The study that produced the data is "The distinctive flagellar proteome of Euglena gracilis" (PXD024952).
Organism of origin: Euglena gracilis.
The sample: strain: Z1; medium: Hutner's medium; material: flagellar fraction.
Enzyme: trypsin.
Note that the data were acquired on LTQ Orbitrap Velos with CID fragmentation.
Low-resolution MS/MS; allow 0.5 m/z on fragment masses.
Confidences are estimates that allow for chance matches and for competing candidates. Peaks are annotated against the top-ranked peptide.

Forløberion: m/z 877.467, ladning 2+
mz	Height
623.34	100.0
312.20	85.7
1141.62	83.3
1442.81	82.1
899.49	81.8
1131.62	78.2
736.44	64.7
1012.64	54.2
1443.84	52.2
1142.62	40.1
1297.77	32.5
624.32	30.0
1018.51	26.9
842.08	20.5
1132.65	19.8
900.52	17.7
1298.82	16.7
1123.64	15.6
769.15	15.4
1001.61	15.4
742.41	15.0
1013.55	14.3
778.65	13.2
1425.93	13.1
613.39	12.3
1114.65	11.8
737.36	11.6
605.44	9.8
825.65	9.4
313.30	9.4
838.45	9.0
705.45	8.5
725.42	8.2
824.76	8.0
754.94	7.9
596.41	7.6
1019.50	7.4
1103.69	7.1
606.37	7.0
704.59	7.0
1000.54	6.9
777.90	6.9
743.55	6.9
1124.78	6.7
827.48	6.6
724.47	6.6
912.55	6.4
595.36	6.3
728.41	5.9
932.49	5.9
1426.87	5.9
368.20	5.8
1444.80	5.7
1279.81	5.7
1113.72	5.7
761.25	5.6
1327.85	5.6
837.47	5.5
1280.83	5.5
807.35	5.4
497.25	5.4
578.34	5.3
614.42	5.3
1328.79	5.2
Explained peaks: 312.20: y2 | 623.34: y5 | 736.44: y6 | 899.49: y7 | 1012.64: y8 | 1141.62: y9 | 1297.77: y11 | 777.90: y13++ | 842.08: y14++ | 613.39: b6 | 742.41: b7 | 1018.51: b9 | 1131.62: b10 | 1327.85: b12 | 1442.81: b13 | 605.44: y5-H2O | 1123.64: y9-H2O | 1279.81: y11-H2O | 769.15: y13-H2O++ | 497.25: b5-NH3 | 595.36: b6-H2O | 596.41: b6-NH3 | 724.47: b7-H2O | 725.42: b7-NH3 | 837.47: b8-H2O | 838.45: b8-NH3 | 1000.54: b9-H2O | 1001.61: b9-NH3 | 1113.72: b10-H2O | 1114.65: b10-NH3 | 827.48: a8 | 1103.69: a10 | 614.42: b6 M+1 | 624.32: y5 M+1 | 737.36: y6 M+1 | 743.55: b7 M+1 | 900.52: y7 M+1 | 1013.55: y8 M+1 | 1019.50: b9 M+1 | 1124.78: y9-H2O M+1 | 1132.65: b10 M+1 | 1142.62: y9 M+1 | 1280.83: y11-H2O M+1 | 1298.82: y11 M+1 | 1328.79: b12 M+1 | 1443.84: b13 M+1
Peptide: AKEQGVEIYLPVDHR (prob. 99%)
PTMs: none; Share of listed intensity explained: 89%; Backbone bonds with an ion: 10 of 14; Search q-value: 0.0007; Protein: Phosphoglycerate kinase (PGKS, Q66PT2); Protein positions: 272-286; Order not fixed by the main ion series: E3-Q4, G5-V6, P11-V12, H14-R15